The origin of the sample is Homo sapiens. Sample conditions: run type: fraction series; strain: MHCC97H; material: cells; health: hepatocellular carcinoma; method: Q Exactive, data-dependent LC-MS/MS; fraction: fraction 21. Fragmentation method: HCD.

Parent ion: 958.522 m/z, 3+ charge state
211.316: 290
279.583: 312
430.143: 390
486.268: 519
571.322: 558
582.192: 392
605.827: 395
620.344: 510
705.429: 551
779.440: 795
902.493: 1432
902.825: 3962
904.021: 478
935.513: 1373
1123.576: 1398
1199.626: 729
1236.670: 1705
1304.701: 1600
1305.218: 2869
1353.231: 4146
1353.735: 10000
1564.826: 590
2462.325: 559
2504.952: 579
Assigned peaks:
1353.735: y25^2+i
1353.231: y25^2
902.825: y25^3+i
1236.670: y10
1304.701: y24^2
902.493: y25^3
1123.576: y9
779.440: y6
1199.626: y22^2
1564.826: y13
605.827: b13^2
Ranking:
- APPPLAAALAHEAVSQLLQTDLSEFRK (90%)
Chemical formula: C129H209N35O39 | Monoisotopic mass: 2872.5447 Da | Protein: Protein phosphatase 1F (PPM1F, P49593) | Position in protein: 71-97 | Organism: Homo sapiens | Observed mass: 2872.544 Da